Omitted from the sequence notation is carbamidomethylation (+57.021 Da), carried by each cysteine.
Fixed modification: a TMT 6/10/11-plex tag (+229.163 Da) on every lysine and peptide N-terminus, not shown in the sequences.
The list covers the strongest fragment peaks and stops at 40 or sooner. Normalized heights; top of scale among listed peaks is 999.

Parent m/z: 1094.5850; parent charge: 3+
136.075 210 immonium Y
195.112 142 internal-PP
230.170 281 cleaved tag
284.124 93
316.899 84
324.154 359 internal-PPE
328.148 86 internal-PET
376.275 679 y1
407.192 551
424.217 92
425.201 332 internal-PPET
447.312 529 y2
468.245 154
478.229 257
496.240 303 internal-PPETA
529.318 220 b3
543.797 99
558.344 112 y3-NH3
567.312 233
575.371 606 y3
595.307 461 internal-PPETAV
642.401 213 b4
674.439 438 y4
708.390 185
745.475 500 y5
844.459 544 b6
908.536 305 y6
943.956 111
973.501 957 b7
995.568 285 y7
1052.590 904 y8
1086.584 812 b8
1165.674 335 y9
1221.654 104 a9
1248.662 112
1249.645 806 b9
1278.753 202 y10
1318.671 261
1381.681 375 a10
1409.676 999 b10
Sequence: EGILSDEIYCPPETAVLLGSYAVQAK (0.99)
Mods: only the fixed ones | Molecular formula: C142[13C]8H239N31[15N]2O46S | Error: +0.8 ppm | Backbone bonds with an ion: 17 of 25 | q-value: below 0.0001 | Taxon: Felis catus | Precursor neutral mass: 3280.733 Da | Order not shown by the fragments: E1-I3, S5-D6, P11-V16

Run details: In terms of species, the sample is from Felis catus. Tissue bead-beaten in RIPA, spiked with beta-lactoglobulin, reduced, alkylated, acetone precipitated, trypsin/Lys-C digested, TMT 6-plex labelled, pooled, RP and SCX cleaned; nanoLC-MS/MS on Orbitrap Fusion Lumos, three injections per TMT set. The sample: material: kidney cortex. Proteins were proteolysed with trypsin. Instrument for these spectra: Orbitrap Fusion Lumos.